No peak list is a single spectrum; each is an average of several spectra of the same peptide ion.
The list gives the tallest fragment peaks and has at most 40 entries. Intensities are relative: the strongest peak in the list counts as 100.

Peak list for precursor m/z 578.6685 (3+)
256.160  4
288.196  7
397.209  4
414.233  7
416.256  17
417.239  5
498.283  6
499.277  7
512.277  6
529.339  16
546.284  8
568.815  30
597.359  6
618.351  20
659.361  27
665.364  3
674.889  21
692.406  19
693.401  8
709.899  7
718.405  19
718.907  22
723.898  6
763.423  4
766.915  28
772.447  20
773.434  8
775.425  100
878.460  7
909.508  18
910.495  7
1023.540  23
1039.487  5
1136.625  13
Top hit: AINSLVLNHLIEELR
Assignment confidence: 99%
Modifications: none
Chemical formula: C77H132N22O23
Calculated monoisotopic mass: 1732.9836 Da
Intensity explained: 77%
Bond coverage: 12 of 14
Assigned peaks: 288.20 = y2, 414.23 = int NSLV, 417.24 = y3, 499.28 = b5, 512.28 = y8++, 546.28 = y4, 568.82 = y9++, 618.35 = y10++, 659.36 = y5, 674.89 = y11++, 709.90 = y12-NH3++, 718.41 = y12++, 718.91 = y12++ isotope, 723.90 = b13++, 766.92 = y13-NH3++, 772.45 = y6, 775.43 = y13++, 909.51 = y7, 1023.54 = y8, 1136.63 = y9

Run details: Sample organism: Zea mays. These are CID spectra.